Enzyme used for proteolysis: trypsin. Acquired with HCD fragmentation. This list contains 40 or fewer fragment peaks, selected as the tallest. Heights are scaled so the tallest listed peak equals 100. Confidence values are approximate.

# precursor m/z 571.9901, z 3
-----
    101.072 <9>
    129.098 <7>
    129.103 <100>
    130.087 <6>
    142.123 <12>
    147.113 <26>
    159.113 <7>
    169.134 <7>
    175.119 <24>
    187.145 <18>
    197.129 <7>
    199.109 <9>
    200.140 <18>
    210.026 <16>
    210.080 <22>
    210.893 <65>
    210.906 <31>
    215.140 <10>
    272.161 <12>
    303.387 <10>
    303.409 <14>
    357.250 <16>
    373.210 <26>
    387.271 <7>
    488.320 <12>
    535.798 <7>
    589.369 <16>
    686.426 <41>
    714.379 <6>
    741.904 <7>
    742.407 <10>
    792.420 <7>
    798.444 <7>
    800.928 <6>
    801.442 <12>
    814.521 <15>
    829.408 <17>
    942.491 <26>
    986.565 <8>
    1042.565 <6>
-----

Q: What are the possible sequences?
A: LTQEQKGDKPTTIVR (firm, 99%)

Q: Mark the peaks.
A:
immonium Q 101.072
y1 175.119
a2 187.145
b2-H2O 197.129
b2 215.140
y3 387.271
y4 488.320
y5 589.369
y6 686.426
y13-NH3^2 741.904
y13-NH3^2 isotope 742.407
y14-NH3^2 792.420
y14^2 800.928
y7 814.521
y9 986.565

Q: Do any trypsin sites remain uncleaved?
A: 1 found, after K6.

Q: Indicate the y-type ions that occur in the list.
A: y1, y3, y4, y5, y6, y7, y9 and y14.